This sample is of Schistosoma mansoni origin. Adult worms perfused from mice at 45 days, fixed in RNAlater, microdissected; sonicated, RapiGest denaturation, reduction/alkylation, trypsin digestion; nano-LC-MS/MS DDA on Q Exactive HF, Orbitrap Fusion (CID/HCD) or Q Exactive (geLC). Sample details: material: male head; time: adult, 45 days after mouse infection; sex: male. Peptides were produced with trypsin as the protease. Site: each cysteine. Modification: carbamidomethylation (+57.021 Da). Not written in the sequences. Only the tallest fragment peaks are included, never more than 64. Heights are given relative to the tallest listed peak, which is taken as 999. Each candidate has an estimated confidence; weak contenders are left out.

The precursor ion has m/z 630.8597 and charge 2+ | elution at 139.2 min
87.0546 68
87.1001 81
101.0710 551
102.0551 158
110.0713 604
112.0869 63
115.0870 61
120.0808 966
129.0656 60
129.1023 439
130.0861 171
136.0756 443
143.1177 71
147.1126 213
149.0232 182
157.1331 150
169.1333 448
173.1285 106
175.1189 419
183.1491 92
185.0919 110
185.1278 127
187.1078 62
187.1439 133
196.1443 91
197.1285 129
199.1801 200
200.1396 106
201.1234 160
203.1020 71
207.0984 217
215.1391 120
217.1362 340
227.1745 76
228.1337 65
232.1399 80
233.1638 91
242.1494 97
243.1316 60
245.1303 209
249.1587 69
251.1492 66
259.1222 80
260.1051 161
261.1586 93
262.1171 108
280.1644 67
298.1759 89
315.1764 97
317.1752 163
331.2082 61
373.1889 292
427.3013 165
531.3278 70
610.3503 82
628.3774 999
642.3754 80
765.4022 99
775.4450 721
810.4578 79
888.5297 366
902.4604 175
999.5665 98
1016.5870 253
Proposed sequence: LMQIFPSIVGR [99%]
Molecular formula: C58H97N15O14S
Calculated monoisotopic mass: 1259.7060 Da
Bonds covered: 8 of 10
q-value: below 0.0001
Source protein: Coatomer subunit beta (A0A3Q0KKR9)
Position in protein: 459-469
Order taken from the database: L1-M2, S7-I8
Peak assignments:
y1 175.1189
y2 232.1399
y3 331.2082
y5 531.3278
y6 628.3774
y7 775.4450
y8 888.5297
y9 1016.5870
b2 245.1303
b3 373.1889
y9-17 999.5665
a2 217.1362
int(PSI-18) 280.1644
int(PSI) 298.1759
immonium Q 101.0710
immonium R-17 112.0869
immonium F 120.0808